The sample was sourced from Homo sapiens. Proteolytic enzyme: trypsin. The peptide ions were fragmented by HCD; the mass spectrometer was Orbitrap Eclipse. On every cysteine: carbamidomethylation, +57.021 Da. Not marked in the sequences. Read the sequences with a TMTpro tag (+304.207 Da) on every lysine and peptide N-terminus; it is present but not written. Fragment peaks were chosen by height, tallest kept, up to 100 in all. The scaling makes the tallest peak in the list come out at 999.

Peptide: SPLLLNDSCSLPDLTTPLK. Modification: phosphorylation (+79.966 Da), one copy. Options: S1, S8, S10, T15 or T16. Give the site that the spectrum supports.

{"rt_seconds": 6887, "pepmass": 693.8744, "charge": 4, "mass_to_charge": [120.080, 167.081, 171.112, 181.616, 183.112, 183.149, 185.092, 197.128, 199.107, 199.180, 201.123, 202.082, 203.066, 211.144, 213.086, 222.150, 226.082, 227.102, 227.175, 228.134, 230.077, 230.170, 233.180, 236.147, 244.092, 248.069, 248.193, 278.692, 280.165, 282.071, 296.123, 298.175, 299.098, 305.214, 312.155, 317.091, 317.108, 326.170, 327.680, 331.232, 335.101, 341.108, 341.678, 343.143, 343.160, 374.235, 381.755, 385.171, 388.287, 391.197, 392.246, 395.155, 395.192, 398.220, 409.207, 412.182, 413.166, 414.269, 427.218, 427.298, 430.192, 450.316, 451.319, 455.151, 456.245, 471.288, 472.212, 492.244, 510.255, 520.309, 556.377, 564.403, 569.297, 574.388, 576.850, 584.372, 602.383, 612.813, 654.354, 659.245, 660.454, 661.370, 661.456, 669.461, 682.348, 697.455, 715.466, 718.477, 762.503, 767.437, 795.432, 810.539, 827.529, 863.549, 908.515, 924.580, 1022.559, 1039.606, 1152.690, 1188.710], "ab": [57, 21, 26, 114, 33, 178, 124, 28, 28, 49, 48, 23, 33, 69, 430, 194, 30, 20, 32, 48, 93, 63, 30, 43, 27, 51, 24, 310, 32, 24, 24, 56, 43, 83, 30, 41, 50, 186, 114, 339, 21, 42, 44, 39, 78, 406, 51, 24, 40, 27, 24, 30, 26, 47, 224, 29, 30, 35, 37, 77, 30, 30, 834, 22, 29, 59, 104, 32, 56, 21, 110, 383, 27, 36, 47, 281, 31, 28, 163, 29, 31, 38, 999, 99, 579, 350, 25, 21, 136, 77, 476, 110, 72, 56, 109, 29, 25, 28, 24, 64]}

S1 is the site: S(ph)PLLLNDSCSLPDLTTPLK. There is a fit between b3 at 682.348, b4 at 795.432 and b5 at 908.515 and S1, and none between b3 at 682.348, b4 at 795.432 and b5 at 908.515 and S8. ion(s): b3 at 682.348, b4 at 795.432 and b5 at 908.515 | fits: S1 | does not fit: S10. It is S1, and not T15, that fits b3 at 682.348, b4 at 795.432 and b5 at 908.515.

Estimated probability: 0.99
Interpreted peaks: 171.112 = int. TP-CO, 183.112 = int. SL-H2O, 183.149 = int. PL-CO, 185.092 = int. PD-CO, 199.107 = int. TP, 199.180 = int. LL-CO, 201.123 = int. SL, 202.082 = int. ND-CO, 203.066 = int. DS, 211.144 = int. PL, 213.086 = int. PD, 227.175 = int. LL, 228.134 = int. LN, 230.077 = int. ND, 248.069 = int. SC, 280.165 = int. SLP-H2O, 298.175 = int. SLP, 299.098 = int. NDS-H2O, 305.214 = tag ion, 317.091 = int. SCS-H2O, 317.108 = int. NDS, 326.170 = int. LPD, 331.232 = y3^2, 335.101 = int. SCS, 343.160 = int. LND, 381.755 = y4^2, 427.218 = int. PDLT, 430.192 = int. LNDS, 451.319 = y1, 456.245 = int. LLND, 471.288 = b2-H3PO4, 472.212 = b1, 564.403 = y2, 584.372 = b3-H3PO4, 654.354 = a3, 661.456 = y3, 682.348 = b3, 697.455 = b4-H3PO4, 762.503 = y4, 767.437 = a4, 795.432 = b4, 810.539 = b5-H3PO4, 863.549 = y5, 908.515 = b5, 924.580 = b6-H3PO4, 1022.559 = b6, 1039.606 = b7-H3PO4, 1188.710 = y8